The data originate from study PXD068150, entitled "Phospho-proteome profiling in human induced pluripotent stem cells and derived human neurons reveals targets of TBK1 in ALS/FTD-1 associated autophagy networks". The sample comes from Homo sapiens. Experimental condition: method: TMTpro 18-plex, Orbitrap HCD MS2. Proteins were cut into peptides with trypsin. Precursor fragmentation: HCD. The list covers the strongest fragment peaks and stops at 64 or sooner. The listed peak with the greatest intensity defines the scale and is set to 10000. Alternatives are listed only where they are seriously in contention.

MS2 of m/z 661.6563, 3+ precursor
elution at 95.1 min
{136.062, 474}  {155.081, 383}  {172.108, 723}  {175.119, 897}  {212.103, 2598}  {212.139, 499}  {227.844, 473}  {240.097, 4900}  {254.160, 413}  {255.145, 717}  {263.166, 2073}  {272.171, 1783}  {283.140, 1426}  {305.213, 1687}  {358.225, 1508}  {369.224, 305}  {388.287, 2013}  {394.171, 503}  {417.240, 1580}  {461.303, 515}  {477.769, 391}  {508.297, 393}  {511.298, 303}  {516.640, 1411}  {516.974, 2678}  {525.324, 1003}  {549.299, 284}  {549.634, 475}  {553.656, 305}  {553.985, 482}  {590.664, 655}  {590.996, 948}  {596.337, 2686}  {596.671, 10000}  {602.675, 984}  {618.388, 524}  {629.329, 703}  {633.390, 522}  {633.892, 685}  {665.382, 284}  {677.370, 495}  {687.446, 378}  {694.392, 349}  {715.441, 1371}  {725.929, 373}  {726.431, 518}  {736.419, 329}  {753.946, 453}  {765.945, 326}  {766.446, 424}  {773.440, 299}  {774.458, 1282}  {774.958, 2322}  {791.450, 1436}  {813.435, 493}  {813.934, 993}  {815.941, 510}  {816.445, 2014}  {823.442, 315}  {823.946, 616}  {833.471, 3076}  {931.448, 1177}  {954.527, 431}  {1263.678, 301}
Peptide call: (ac)-S(ph)QPGQK(tmtpro)PAAS(ph)PRPR
Posterior probability: 0.99
PTMs: acetylation on the N-terminus, phosphorylation on S1, a TMTpro tag on K6 and phosphorylation on S10 | Formula: C72[13C]7H134N24[15N]2O29P2 | Theoretical neutral mass: 1981.9461 Da | Organism: Homo sapiens | Precursor neutral mass: 1981.947 Da
Peaks accounted for:
- y1, 175.119
- b2-H3PO4, 240.097
- y2-H2O, 254.160
- y2-NH3, 255.145
- y4²⁺, 263.166
- y2, 272.171
- int(QPG), 283.140
- intact tag, 305.213
- b4-H3PO4, 394.171
- y8-H3PO4²⁺, 417.240
- b6-H3PO4²⁺, 477.769
- y4-NH3, 508.297
- y4, 525.324
- y12³⁺, 549.299
- y12³⁺ iso1, 549.634
- int(GQK(tmtpro)), 618.388
- y9-H3PO4²⁺, 633.390
- y9-H3PO4²⁺ iso1, 633.892
- y6-H3PO4, 665.382
- int(PGQK(tmtpro)), 715.441
- y11-H3PO4²⁺, 725.929
- y11-H3PO4²⁺ iso1, 726.431
- y7-H3PO4, 736.419
- y12-H3PO4²⁺, 774.458
- y12-H3PO4²⁺ iso1, 774.958
- y12²⁺, 823.442
- y12²⁺ iso1, 823.946
- y8-H3PO4, 833.471
- y8, 931.448
- b6-H3PO4, 954.527